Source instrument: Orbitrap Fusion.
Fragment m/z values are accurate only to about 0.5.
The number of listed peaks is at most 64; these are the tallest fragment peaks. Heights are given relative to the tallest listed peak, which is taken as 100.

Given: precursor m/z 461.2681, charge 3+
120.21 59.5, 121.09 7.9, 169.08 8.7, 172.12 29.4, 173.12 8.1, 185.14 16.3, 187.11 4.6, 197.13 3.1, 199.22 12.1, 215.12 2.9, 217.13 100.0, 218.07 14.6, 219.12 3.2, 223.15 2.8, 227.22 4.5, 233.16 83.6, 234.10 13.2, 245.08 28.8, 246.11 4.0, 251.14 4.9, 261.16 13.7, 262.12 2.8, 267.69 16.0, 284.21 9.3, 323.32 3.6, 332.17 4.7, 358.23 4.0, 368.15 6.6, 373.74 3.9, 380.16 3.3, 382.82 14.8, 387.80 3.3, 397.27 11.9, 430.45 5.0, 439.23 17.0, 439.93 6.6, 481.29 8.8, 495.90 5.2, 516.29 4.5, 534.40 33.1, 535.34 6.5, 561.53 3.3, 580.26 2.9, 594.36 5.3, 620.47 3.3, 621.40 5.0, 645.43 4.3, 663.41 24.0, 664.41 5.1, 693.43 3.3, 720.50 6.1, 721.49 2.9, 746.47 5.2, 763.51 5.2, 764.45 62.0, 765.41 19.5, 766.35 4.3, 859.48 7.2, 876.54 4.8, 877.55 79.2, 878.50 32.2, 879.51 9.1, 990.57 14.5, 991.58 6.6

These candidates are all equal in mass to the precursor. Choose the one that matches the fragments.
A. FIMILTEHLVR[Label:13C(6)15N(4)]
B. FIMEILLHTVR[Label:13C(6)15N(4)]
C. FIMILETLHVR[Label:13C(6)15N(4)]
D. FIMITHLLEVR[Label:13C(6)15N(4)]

Answer: A
Per candidate, the matched b and y ions number 16 for A, 7 for B, 12 for C and 8 for D.

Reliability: 0.99
Assigned peaks: 120.21: imm F; 185.14: y1; 199.22: y3++; 233.16: a2; 261.16: b2; 267.69: y4++; 284.21: y2; 332.17: y5++; 382.82: y6++; 397.27: y3; 439.23: y7++; 495.90: y8++; 516.29: y4-H2O; 534.40: y4; 535.34: y4 isotope; 561.53: y9++; 645.43: y5-H2O; 663.41: y5; 664.41: y5 isotope; 746.47: y6-H2O; 764.45: y6; 765.41: y6 isotope; 859.48: y7-H2O; 877.55: y7; 878.50: y7 isotope; 990.57: y8; 991.58: y8 isotope